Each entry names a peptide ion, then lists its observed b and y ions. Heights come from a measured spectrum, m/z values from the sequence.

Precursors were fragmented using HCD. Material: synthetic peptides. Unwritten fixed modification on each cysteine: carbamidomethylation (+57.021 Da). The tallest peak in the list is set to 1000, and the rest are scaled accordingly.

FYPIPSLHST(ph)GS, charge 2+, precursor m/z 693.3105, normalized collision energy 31
[311.14, 280] <b(2)>
[408.19, 120] <b(3)>
[433.18, 130] <y(8)++>
[538.24, 80] <y(10)++>
[568.18, 100] <y(5)>
[681.26, 30] <y(6)>
[865.35, 1000] <y(8)>
[1075.48, 280] <y(10)>

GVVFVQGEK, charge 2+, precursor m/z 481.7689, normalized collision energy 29
[147.11, 40] <y(1)>
[157.10, 400] <b(2)>
[256.17, 220] <b(3)>
[276.16, 20] <y(2)>
[333.18, 180] <y(3)>
[354.19, 40] <y(6)++>
[403.23, 40] <b(4)>
[403.72, 140] <y(7)++>
[461.24, 190] <y(4)>
[560.30, 590] <y(5)>
[707.37, 1000] <y(6)>
[806.44, 610] <y(7)>

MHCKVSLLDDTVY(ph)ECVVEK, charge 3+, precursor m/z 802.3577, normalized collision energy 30
[147.11, 130] <y(1)>
[269.11, 640] <b(2)>
[276.16, 170] <y(2)>
[375.22, 280] <y(3)>
[428.71, 150] <b(7)++>
[429.14, 110] <b(3)>
[474.29, 90] <y(4)>
[542.77, 210] <b(9)++>
[553.24, 140] <y(8)++>
[600.28, 250] <b(10)++>
[603.76, 90] <y(9)++>
[634.32, 170] <y(5)>
[650.80, 130] <b(11)++>
[656.30, 120] <b(5)>
[743.33, 70] <b(6)>
[763.37, 280] <y(6)>
[856.42, 140] <b(7)>
[969.50, 110] <b(8)>
[1006.40, 1000] <y(7)>
[1084.53, 120] <b(9)>
[1105.46, 270] <y(8)>
[1206.51, 110] <y(9)>
[1300.60, 110] <b(11)>
[1321.54, 100] <y(10)>
[1436.57, 110] <y(11)>

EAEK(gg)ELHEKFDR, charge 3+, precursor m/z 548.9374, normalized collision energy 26
[175.12, 160] <y(1)>
[201.09, 110] <b(2)>
[283.16, 20] <y(4)++>
[330.13, 20] <b(3)>
[347.68, 60] <y(5)++>
[416.21, 220] <y(6)++>
[437.21, 100] <y(3)>
[472.75, 380] <y(7)++>
[537.27, 1000] <y(8)++>
[540.75, 10] <b(8)++>
[565.31, 110] <y(4)>
[572.27, 20] <b(4)>
[658.34, 440] <y(9)++>
[694.35, 150] <y(5)>
[701.31, 20] <b(5)>
[722.86, 610] <y(10)++>
[735.85, 70] <b(11)++>
[758.38, 140] <y(11)++>
[814.39, 10] <b(6)>
[831.41, 30] <y(6)>
[944.49, 10] <y(7)>

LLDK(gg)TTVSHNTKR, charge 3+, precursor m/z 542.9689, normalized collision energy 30
[175.12, 60] <y(1)>
[227.18, 110] <b(2)>
[328.19, 40] <y(5)++>
[342.20, 30] <b(3)>
[371.70, 50] <y(6)++>
[404.26, 20] <y(3)>
[421.24, 30] <y(7)++>
[471.76, 50] <y(8)++>
[518.30, 80] <y(4)>
[522.28, 140] <y(9)++>
[584.34, 10] <b(4)>
[643.35, 180] <y(10)++>
[655.36, 50] <y(5)>
[700.87, 1000] <y(11)++>
[742.40, 120] <y(6)>
[757.41, 380] <y(12)++>
[786.44, 20] <b(6)>
[841.46, 30] <y(7)>
[942.51, 50] <y(8)>
[1043.56, 50] <y(9)>

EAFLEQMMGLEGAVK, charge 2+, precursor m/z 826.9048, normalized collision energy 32
[147.11, 280] <y(1)>
[201.09, 870] <b(2)>
[246.18, 180] <y(2)>
[348.16, 760] <b(3)>
[374.24, 510] <y(4)>
[461.24, 170] <b(4)>
[503.28, 320] <y(5)>
[616.37, 120] <y(6)>
[653.33, 440] <y(12)++>
[673.39, 760] <y(7)>
[718.34, 140] <b(6)>
[804.43, 790] <y(8)>
[849.38, 90] <b(7)>
[935.47, 830] <y(9)>
[1063.53, 640] <y(10)>
[1192.57, 1000] <y(11)>
[1305.65, 440] <y(12)>